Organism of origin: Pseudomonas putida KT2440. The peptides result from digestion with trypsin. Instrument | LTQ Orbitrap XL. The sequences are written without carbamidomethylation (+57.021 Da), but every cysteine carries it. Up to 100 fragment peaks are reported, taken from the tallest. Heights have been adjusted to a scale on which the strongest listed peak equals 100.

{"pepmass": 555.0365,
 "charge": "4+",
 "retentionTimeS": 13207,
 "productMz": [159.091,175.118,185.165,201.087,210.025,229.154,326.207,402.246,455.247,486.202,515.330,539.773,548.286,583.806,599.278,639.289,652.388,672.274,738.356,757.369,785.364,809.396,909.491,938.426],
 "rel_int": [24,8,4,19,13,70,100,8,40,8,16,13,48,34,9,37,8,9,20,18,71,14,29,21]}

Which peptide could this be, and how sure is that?
MVHAEAVAELAWGAEHLLNR (99%)

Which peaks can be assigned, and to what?
  175.12 y_1+ +R
  402.25 y_3+ +LN
  515.33 y_4+ +L
  652.39 y_5+ +H
  909.49 y_8+ +GAE
  455.25 y_8++
  548.29 y_9++ +W
  583.81 y_10++ +A
  639.29 b_6+
  738.36 b_7+ +V
  809.40 b_8+ +A
  938.43 b_9+ +E
  539.77 y_9-NH3++
  201.09 internal AE
  159.09 W immonium